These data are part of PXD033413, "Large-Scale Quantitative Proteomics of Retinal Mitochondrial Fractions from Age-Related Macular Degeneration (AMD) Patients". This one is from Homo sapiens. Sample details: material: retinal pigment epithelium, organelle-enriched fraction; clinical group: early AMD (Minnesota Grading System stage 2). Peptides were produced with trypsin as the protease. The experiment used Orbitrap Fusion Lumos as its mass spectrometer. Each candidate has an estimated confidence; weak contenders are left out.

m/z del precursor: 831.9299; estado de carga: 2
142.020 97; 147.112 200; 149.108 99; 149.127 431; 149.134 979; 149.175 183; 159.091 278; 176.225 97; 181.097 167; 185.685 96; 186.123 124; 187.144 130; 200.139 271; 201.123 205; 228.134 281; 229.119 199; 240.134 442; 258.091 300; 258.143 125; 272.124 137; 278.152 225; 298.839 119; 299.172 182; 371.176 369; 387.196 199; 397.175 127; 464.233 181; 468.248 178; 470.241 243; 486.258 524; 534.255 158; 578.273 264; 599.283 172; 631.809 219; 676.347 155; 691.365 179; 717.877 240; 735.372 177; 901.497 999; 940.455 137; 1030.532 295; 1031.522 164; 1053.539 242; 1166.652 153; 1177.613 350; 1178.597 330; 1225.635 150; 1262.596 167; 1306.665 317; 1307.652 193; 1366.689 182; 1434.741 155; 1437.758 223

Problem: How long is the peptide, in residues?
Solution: The peptide has 13 residues.

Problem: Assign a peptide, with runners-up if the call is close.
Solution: VEKEFEPLLNWMK, probability 0.99

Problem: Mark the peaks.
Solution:
y1 147.112
y2 278.152
y3 464.233
y4 578.273
y5 691.365
y7 901.497
y8 1030.532
y9 1177.613
y10 1306.665
y11 1434.741
y11^2 717.877
b2 229.119
b4 486.258
b4-H2O 468.248
a2 201.123
int. EKEF 534.255
W immonium 159.091

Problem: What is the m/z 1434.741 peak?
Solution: m/z 1434.741: y11, the last 11 residues (KEFEPLLNWMK), charge 1+.

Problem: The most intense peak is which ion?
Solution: m/z 901.497 is labelled y7, which refers to the last 7 residues (PLLNWMK), charge 1+.

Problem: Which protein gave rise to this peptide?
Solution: Endoplasmin (HSP90B1, P14625), residues 611 to 623.